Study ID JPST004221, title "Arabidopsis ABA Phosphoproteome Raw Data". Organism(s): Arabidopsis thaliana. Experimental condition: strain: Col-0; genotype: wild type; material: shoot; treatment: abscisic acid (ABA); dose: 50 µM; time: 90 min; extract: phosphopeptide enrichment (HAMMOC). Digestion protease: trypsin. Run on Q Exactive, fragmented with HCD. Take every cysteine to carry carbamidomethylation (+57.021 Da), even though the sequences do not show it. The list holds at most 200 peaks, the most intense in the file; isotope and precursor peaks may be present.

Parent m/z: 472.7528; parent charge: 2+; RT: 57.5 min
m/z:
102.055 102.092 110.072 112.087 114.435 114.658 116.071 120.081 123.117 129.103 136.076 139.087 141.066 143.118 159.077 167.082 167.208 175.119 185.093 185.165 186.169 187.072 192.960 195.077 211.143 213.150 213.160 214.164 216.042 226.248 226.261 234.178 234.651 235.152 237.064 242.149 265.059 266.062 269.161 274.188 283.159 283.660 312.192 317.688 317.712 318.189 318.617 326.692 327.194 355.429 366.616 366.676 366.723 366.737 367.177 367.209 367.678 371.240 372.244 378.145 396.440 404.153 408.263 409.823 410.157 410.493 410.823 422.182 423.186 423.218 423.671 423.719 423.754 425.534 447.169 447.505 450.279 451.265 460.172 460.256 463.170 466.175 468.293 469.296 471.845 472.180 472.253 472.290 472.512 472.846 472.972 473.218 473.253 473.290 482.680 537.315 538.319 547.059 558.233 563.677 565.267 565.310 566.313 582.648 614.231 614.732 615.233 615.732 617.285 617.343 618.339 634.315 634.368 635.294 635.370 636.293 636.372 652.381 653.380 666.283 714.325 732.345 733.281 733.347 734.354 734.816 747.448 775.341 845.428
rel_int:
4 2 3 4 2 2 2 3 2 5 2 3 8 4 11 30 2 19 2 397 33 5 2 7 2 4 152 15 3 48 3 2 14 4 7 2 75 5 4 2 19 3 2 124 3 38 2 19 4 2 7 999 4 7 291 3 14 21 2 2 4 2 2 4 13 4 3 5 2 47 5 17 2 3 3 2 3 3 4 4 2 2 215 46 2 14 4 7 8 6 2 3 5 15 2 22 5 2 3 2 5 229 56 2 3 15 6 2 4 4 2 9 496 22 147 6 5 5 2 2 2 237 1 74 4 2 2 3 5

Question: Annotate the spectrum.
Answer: 112.087 (imm(R-NH3)), 175.119 (y1), 185.165 (a2), 186.169 (a2 M+1), 211.143 (int LP), 213.160 (b2), 214.164 (b2 M+1), 234.651 (y4(2+)), 235.152 (y4(2+) M+1), 237.064 (int PS[+79.9663]-CO), 265.059 (int PS[+79.9663]), 266.062 (int PS[+79.9663] M+1), 269.161 (y5-H3PO4(2+)), 274.188 (y2), 317.688 (y6-H3PO4(2+)), 318.189 (y6-H3PO4(2+) M+1), 366.676 (y6(2+)), 367.177 (y6(2+) M+1), 367.678 (y6(2+) M+2), 371.240 (y3), 372.244 (y3 M+1), 378.145 (int LPS[+79.9663]), 423.218 (y7(2+)), 423.719 (y7(2+) M+1), 450.279 (y4-H2O), 451.265 (y4-NH3), 468.293 (y4), 469.296 (y4 M+1), 537.315 (y5-H3PO4), 538.319 (y5-H3PO4 M+1), 558.233 (int PS[+79.9663]PPV), 617.285 (y5-H2O), 634.368 (y6-H3PO4), 635.294 (y5), 635.370 (y6-H3PO4 M+1), 636.293 (y5 M+1), 636.372 (y6-H3PO4 M+2), 732.345 (y6), 733.347 (y6 M+1), 734.354 (y6 M+2), 747.448 (y7-H3PO4), 845.428 (y7)

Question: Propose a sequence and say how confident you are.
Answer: VLPS[+79.9663]PPVR
Assignment confidence: 99%
Next best: nothing close

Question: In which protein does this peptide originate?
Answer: SRM102 (srm102, Q9FYB2), residues 536 to 543 (not unique: other genes encoding it, 1).

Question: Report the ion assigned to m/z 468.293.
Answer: mz=468.293; ion=y4; description=the last 4 residues (PPVR), charge 1+

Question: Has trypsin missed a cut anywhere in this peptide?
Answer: Missed cleavages: none.